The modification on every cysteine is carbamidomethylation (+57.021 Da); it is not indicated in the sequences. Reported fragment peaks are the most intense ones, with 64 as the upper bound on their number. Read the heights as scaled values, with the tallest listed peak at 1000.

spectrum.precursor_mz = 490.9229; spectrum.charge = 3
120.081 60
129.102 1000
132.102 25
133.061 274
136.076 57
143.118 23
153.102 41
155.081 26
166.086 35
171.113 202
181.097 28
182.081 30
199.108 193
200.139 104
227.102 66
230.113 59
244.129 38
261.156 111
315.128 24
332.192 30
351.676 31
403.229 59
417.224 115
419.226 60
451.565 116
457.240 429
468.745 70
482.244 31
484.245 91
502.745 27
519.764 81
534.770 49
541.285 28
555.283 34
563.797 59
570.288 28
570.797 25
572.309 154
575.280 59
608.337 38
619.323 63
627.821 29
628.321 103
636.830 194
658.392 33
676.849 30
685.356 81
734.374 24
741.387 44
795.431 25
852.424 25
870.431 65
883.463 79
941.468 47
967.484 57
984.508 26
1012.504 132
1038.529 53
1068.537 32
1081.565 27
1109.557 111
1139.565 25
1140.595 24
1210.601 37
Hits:
1. TPEGERLIGDAAKN (secure, 99%)
PTMs: none
Chemical formula: C61H103N19O23
Protein: Endoplasmic reticulum chaperone BiP (HSPA5, P11021)
Observed mass: 1469.747 Da
Cleavage: one end was not made by the enzyme
Order not fixed by the main ion series: G4-I8, G9-D10
Assignments:
- 133.061: y1
- 261.156: y2
- 332.192: y3
- 403.229: y4
- 575.280: y6
- 572.309: y11(2+)
- 636.830: y12(2+)
- 685.356: y13(2+)
- 457.240: y13(3+)
- 199.108: b2
- 1068.537: b10
- 534.770: b10(2+)
- 1139.565: b11
- 570.288: b11(2+)
- 1210.601: b12
- 244.129: y2-NH3
- 563.797: y11-NH3(2+)
- 627.821: y12-H2O(2+)
- 628.321: y12-NH3(2+)
- 676.849: y13-NH3(2+)
- 181.097: b2-H2O
- 468.745: b9-NH3(2+)
- 171.113: a2
- 315.128: GDAA internal

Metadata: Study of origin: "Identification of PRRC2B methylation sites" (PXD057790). Sample species: Homo sapiens. The sample: strain: HEK 293T; extract: chymotrypsin digest. Enzyme: chymotrypsin. The fragmentation method was HCD, and the measurements were made on Q Exactive.